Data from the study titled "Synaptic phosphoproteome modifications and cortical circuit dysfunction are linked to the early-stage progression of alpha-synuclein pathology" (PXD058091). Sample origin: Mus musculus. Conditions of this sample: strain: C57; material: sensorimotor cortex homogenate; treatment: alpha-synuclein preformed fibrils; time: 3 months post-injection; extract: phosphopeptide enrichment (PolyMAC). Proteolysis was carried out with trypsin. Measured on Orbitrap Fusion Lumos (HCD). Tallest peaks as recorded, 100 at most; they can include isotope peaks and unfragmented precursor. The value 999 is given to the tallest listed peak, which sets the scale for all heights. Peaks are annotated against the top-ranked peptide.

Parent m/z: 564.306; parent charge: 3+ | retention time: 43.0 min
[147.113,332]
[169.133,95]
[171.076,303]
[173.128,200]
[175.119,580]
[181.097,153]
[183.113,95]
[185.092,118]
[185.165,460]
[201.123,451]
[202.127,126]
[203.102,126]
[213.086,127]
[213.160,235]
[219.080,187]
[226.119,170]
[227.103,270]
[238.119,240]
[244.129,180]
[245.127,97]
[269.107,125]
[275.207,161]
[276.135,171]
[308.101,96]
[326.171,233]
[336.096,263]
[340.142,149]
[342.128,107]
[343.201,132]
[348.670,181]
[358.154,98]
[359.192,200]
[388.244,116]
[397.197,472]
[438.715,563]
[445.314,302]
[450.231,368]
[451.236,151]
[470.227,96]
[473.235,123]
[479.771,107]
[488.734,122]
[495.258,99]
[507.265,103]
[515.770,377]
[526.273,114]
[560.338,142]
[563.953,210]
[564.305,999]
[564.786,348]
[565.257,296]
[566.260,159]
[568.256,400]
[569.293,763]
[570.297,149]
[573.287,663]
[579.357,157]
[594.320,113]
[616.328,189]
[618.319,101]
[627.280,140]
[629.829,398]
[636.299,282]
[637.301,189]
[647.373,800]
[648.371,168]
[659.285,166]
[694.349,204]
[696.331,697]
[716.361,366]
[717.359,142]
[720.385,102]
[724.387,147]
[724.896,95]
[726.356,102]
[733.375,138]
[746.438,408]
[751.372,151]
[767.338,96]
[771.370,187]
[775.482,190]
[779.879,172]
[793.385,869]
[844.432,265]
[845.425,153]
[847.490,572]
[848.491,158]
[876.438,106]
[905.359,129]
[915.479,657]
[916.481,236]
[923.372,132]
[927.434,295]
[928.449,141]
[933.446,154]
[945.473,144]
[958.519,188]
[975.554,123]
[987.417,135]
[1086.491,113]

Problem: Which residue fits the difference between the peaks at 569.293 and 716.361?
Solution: Between the peaks lies a gap of 147.068, matching phenylalanine (F), for which the residue mass is 147.068.

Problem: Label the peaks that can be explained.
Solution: y1 147.11, y2 275.21, y4 445.31, y5 560.34, y6 647.37, y7 746.44, y8 847.49, y9 975.55, y13(2+) 724.39, b2 244.13, b4 470.23, b5 569.29, b6 716.36, b7 844.43, b8 945.47, b8(2+) 473.24, y9-NH3 958.52, y9-NH3(2+) 479.77, b2-H2O 226.12, b2-NH3 227.10, b8-NH3 928.45, parent(3+) 564.31, internal PEV 326.17, internal DPE 342.13, b5 iso1 570.30, y6 iso1 648.37, b6 iso1 717.36, y8 iso1 848.49

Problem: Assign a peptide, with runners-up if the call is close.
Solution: KDPEVFQTVSDGLKK - high, 99%
Another precursor seems to contribute: DMGYHVSMMADSTSR, 3+, precursor 563.23. Ions: y1 175.12, y4 450.23, y5 565.26, y6 636.30, y7 767.34